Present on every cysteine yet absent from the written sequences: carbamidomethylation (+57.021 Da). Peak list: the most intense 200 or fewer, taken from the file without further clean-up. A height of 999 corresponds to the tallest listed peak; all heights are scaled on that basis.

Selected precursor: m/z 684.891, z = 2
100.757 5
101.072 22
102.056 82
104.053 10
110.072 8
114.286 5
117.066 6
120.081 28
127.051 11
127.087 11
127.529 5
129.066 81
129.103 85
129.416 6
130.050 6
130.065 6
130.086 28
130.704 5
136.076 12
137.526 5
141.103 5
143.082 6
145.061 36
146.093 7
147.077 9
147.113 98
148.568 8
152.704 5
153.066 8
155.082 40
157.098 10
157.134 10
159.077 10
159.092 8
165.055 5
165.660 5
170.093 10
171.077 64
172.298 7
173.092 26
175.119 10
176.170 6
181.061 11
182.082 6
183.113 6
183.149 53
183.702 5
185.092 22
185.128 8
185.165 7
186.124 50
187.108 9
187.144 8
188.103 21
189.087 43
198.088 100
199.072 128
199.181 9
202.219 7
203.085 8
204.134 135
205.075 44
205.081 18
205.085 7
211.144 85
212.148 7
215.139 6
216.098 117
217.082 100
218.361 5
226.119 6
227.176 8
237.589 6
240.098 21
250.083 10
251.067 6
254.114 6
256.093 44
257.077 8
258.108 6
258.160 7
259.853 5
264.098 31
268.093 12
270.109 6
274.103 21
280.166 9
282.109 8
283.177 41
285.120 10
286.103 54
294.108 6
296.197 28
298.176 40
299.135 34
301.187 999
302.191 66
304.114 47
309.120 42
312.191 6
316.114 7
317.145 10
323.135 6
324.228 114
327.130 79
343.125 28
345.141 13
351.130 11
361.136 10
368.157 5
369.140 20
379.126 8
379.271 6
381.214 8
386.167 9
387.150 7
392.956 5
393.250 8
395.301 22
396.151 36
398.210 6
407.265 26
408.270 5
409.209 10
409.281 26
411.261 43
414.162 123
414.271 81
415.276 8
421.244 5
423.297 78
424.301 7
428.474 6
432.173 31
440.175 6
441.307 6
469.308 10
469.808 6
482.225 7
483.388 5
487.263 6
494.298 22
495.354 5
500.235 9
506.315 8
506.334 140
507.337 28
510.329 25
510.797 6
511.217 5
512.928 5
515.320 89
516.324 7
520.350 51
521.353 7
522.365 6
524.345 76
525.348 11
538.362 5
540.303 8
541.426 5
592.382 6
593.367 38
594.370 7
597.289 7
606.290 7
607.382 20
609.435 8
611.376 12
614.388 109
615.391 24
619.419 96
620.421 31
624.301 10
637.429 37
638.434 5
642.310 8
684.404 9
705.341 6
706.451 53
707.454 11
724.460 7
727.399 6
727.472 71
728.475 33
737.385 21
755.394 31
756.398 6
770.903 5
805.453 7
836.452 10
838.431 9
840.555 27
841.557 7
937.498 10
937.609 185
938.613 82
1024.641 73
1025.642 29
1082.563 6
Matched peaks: 147.113 y1+ +K, 204.134 y2+ +G, 301.187 y3+ +P, 414.271 y4+ +I, 515.320 y5+ +T, 614.388 y6+ +V, 727.472 y7+ +L, 840.555 y8+ +L, 937.609 y9+ +P, 469.308 y9++, 1024.641 y10+ +S, 129.066 b2+ +AG, 216.098 b3+ +S, 345.141 b4+ +E, 432.173 b5+ +S, 642.310 b7+ +PL, 755.394 b8+ +L, 129.103 y1-H2O+, 130.086 y1-NH3+, 186.124 y2-H2O+, 187.108 y2-NH3+, 283.177 y3-H2O+, 198.088 b3-H2O+, 327.130 b4-H2O+, 414.162 b5-H2O+, 511.217 b6-H2O+, 624.301 b7-H2O+, 737.385 b8-H2O+, 836.452 b9-H2O+, 937.498 b10-H2O+, 101.072 a2+, 188.103 a3+, 317.145 a4+, 727.399 a8+, 117.066 internal GS-CO, 127.051 internal GS-H2O, 127.087 internal PG-CO, 145.061 internal GS, 155.082 internal PG, 157.098 internal SP-CO, 183.149 internal PL-CO, 185.092 internal SP, 187.144 internal TI-CO, 189.087 internal SE-CO, 199.072 internal SE-H2O, 199.181 internal LL-CO, 211.144 internal PL, 215.139 internal TI, 217.082 internal SE, 227.176 internal LL, 256.093 internal GSE-H2O, 274.103 internal GSE, 280.166 internal SPL-H2O, 286.103 internal SES-H2O, 298.176 internal SPL, 304.114 internal SES, 312.191 internal TIP, 324.228 internal PLL, 361.136 internal GSES, 411.261 internal SPLL, 423.297 internal PLLV, 524.345 internal PLLVT, 637.429 internal PLLVTI, 102.056 imm(E), 212.148 internal PL isotope, 302.191 y3+ isotope, 415.276 y4+ isotope, 424.301 internal PLLV isotope, 469.808 y9++ isotope, 516.324 y5+ isotope, 525.348 internal PLLVT isotope, 615.391 y6+ isotope, 638.434 internal PLLVTI isotope, 728.475 y7+ isotope, 756.398 b8+ isotope, 841.557 y8+ isotope, 938.613 y9+ isotope, 1025.642 y10+ isotope
Proposed peptides:
- AGSESPLLVTIPGK: 0.99
Formula: C61H105N15O20 | Calculated mass: 1367.7660 Da | Explained intensity: 72% | Cleavages seen: 12 of 13 | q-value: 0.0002 | Residues the ladder does not order: A1-G2

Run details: Protease for the digest: trypsin. The experiment used Q Exactive as its mass spectrometer.